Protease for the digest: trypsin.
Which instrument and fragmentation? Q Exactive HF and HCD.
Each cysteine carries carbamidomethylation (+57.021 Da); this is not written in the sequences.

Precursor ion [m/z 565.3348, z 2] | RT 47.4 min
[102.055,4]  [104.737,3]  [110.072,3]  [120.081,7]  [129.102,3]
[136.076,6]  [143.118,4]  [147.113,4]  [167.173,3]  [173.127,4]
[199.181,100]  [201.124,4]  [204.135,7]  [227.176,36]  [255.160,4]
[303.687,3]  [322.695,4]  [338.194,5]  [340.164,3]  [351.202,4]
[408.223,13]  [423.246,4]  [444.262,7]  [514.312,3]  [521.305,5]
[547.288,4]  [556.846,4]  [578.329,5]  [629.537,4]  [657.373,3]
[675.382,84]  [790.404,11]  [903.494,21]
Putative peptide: IILDPGLGFGK - secure, 99%
Modified residues: none
Calculated mass: 1128.6543 Da
Mass error: +0.7 ppm
Bonds covered: 9 of 10
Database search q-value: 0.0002
Residues the ladder does not order: none
Assignments: 147.113 (y1) | 204.135 (y2) | 351.202 (y3) | 408.223 (y4) | 521.305 (y5) | 578.329 (y6) | 675.382 (y7) | 338.194 (y7++) | 790.404 (y8) | 903.494 (y9) | 227.176 (b2) | 129.102 (y1-H2O) | 199.181 (a2) | 120.081 (Imm-F)